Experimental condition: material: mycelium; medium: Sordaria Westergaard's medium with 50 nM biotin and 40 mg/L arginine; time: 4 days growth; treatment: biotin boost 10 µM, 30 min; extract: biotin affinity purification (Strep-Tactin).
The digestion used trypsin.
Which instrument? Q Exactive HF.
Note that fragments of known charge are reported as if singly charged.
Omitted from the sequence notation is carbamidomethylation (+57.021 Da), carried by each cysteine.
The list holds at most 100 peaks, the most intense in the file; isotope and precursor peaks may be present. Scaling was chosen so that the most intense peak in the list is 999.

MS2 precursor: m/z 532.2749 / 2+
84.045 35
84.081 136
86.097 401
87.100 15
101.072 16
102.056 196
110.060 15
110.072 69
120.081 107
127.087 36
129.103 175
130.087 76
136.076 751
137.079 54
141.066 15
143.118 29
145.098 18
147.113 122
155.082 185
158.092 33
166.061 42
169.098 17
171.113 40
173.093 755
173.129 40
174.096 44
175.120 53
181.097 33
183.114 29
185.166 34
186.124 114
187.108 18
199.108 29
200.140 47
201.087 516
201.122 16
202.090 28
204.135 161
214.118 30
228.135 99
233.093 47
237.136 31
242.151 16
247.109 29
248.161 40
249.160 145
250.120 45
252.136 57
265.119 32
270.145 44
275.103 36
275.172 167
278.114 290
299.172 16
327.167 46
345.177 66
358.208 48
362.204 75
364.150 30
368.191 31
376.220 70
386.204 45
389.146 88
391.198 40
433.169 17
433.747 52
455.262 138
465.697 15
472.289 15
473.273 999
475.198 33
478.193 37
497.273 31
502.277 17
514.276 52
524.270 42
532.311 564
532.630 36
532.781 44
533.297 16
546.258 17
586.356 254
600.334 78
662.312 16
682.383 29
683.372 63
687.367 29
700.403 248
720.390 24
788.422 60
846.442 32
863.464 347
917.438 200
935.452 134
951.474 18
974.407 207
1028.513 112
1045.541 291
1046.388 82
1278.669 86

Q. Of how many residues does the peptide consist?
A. It has 10 residues.

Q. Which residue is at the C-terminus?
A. K = lysine.

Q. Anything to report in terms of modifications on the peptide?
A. No, nothing to report.

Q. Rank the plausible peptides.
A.
1. AEYNLPTAGK (confidence 99%)

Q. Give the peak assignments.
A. 473.273 y5 | 173.093 a2 | 136.076 Imm-Y | 201.087 b2 | 86.097 Imm-L/I | 863.464 y8 | 278.114 internal YN | 586.356 y6 | 700.403 y7 | 917.438 b9 | 102.056 Imm-E | 129.103 y1-H2O | 275.172 y3 | 204.135 y2 | 455.262 y5-H2O | 84.081 Imm-K-NH3 | 147.113 y1 | 186.124 y2-H2O | 228.135 y5-H2O(2+) | 130.087 y1-NH3 | 376.220 y4 | 683.372 y7-NH3 | 252.136 internal PTA-H2O | 137.079 Imm-Y iso1 | 358.208 y4-H2O | 327.167 internal PTAG | 250.120 internal YN-CO | 174.096 a2 iso1 | 270.145 internal PTA | 171.113 internal PT-CO | 391.198 internal YNL | 478.193 b4 | 84.045 Imm-E-H2O | 181.097 internal PT-H2O | 846.442 y8-NH3 | 364.150 b3 | 199.108 internal PT | 202.090 b2 iso1 | 187.108 y2-NH3 | 87.100 Imm-L/I iso1